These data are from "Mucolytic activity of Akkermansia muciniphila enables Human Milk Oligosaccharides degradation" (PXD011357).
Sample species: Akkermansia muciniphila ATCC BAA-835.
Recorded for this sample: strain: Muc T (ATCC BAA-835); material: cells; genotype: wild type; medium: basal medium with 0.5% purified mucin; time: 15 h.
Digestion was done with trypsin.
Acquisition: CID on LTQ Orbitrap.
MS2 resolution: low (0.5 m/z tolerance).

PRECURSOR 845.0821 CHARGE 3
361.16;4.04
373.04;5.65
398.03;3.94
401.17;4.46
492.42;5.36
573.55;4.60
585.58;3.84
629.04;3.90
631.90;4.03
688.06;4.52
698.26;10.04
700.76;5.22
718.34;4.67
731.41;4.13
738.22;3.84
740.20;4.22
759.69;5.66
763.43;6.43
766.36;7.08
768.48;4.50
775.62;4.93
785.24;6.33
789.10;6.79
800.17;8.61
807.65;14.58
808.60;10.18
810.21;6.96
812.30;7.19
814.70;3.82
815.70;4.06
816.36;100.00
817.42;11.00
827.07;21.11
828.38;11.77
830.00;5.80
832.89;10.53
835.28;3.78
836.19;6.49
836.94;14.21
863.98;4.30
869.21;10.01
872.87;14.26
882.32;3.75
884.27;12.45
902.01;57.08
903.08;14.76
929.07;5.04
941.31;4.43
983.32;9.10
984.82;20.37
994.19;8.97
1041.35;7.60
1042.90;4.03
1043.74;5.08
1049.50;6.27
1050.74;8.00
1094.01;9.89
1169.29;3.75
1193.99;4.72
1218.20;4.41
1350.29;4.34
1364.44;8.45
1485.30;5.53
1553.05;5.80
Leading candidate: VFTAQELIPGLSMYNGDTYSAQK
Conf.: 0.90
Theoretical neutral mass: 2532.2206 Da
Error: +1.5 ppm
Explained intensity: 38%
Bonds covered: 10 of 22
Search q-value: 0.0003
Protein's organism: Akkermansia muciniphila
Measured neutral mass: 2532.224 Da
Fragment ions:
- y15 2+, 816.36
- y18-H2O 2+, 984.82
- y15-NH3 2+ or y15-H2O 2+, 807.65
- y16 2+, 872.87
- b15 2+, 832.89
- y8, 869.21
- y20 2+, 1094.01
- y9, 983.32
- y18 2+, 994.19
- y12, 1364.44
- b19 2+, 1050.74
- y7, 812.30
- b22 2+, 1193.99
- b4-H2O, 401.17